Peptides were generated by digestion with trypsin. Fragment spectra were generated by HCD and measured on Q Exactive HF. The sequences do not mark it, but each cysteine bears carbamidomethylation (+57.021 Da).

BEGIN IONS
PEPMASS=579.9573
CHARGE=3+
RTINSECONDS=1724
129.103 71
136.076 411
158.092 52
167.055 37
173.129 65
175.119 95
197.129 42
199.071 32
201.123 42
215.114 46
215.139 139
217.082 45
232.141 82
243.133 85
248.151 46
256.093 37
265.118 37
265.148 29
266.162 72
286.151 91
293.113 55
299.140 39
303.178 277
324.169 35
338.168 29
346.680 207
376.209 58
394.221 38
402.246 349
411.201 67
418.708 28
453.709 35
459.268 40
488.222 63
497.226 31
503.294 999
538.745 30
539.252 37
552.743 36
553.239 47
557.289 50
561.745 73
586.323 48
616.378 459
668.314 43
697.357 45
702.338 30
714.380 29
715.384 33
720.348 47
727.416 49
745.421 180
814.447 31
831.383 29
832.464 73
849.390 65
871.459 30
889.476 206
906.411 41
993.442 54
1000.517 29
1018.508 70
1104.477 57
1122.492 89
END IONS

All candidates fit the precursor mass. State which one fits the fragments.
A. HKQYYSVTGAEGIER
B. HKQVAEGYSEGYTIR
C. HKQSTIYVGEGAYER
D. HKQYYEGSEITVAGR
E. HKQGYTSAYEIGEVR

Selected: D, HKQYYEGSEITVAGR. The b and y ion matches total 6 for A, 3 for B, 3 for C, 19 for D and 4 for E.

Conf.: 0.99
Fragment annotation:
- 136.076: imm Y
- 158.092: y1-NH3
- 173.129: int TV-CO
- 175.119: y1
- 197.129: int IT-H2O
- 199.071: int SE-H2O
- 201.123: int TV
- 215.114: y2-NH3
- 215.139: int IT
- 217.082: int SE
- 232.141: y2
- 243.133: int EI
- 248.151: b2-H2O
- 265.118: int YE-CO
- 266.162: b2
- 286.151: y3-NH3
- 293.113: int YE
- 303.178: y3
- 376.209: b3-H2O
- 394.221: b3
- 402.246: y4
- 453.709: b7^2
- 488.222: b8-H2O^2
- 497.226: b8^2
- 503.294: y5
- 552.743: b9-H2O^2
- 553.239: b9-NH3^2
- 557.289: b4
- 561.745: b9^2
- 616.378: y6
- 702.338: b5-H2O
- 720.348: b5
- 727.416: y7-H2O
- 745.421: y7
- 814.447: y8-H2O
- 831.383: b6-H2O
- 849.390: b6
- 871.459: y9-H2O
- 889.476: y9
- 906.411: b7
- 993.442: b8
- 1104.477: b9-H2O
- 1122.492: b9